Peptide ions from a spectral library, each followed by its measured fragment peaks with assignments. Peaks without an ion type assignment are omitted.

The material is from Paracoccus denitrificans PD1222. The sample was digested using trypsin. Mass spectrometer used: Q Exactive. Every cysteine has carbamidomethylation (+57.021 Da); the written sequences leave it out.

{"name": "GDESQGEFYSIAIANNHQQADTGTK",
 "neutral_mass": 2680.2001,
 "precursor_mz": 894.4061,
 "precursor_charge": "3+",
 "ms2": [[199.072, 31, "internal ES-H2O"], [216.098, 31, "internal SQ"], [217.082, 26, "internal ES"], [245.077, 13, "internal DE"], [248.161, 7, "y2"], [272.161, 15, "internal SIA"], [277.120, 7, "internal EF"], [284.088, 18, "b3-H2O"], [302.098, 64, "b3"], [305.182, 20, "y3"], [334.140, 20, "internal GEF"], [371.120, 35, "b4-H2O"], [389.130, 36, "b4"], [398.172, 14, "internal FYS"], [406.230, 91, "y4"], [493.241, 7, "y9^2"], [499.172, 9, "b5-H2O"], [521.258, 21, "y5"], [574.208, 7, "b6"], [592.296, 16, "y6"], [642.800, 35, "y12^2"], [699.347, 23, "y13^2"], [720.350, 16, "y7"], [726.349, 7, "y14-NH3^2"], [734.861, 60, "y14^2"], [791.408, 26, "y15^2"], [826.408, 8, "y16-NH3^2"], [831.388, 13, "y8-NH3"], [834.918, 55, "y16^2"], [848.415, 17, "y8"], [907.939, 7, "y17-NH3^2"], [916.447, 53, "y17^2"], [981.478, 15, "y18-NH3^2"], [985.474, 24, "y9"], [989.989, 54, "y18^2"], [1054.504, 11, "y19^2"], [1074.518, 7, "y20-NH3^2"], [1083.018, 64, "y20^2"], [1099.508, 18, "y10"], [1138.527, 15, "y21-NH3^2"], [1213.556, 52, "y11"], [1267.568, 14, "y12-NH3"], [1284.592, 100, "y12"], [1397.679, 38, "y13"], [1468.721, 64, "y14"], [1581.791, 8, "y15"], [1668.835, 14, "y16"]]}
Probability correct: 99%

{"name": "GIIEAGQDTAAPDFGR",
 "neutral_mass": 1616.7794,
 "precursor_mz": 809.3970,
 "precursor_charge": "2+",
 "ms2": [[143.118, 27, "a2"], [171.113, 30, "b2"], [175.120, 17, "y1"], [215.140, 6, "internal IE-CO"], [232.141, 7, "y2"], [243.134, 36, "internal IE"], [257.126, 4, "internal AGQ"], [284.197, 43, "b3"], [314.171, 15, "internal IEA"], [371.194, 20, "internal IEAG"], [372.154, 5, "internal AGQD"], [379.209, 65, "y3"], [413.238, 22, "b4"], [456.285, 8, "a5"], [484.276, 7, "b5"], [591.289, 100, "y5"], [662.326, 42, "y6"], [733.364, 26, "y7"], [834.411, 44, "y8"], [949.438, 49, "y9"], [1060.480, 5, "y10-NH3"], [1077.491, 22, "y10"], [1117.500, 7, "y11-NH3"], [1134.516, 91, "y11"], [1205.557, 65, "y12"], [1334.610, 31, "y13"]]}
Probability correct: 99%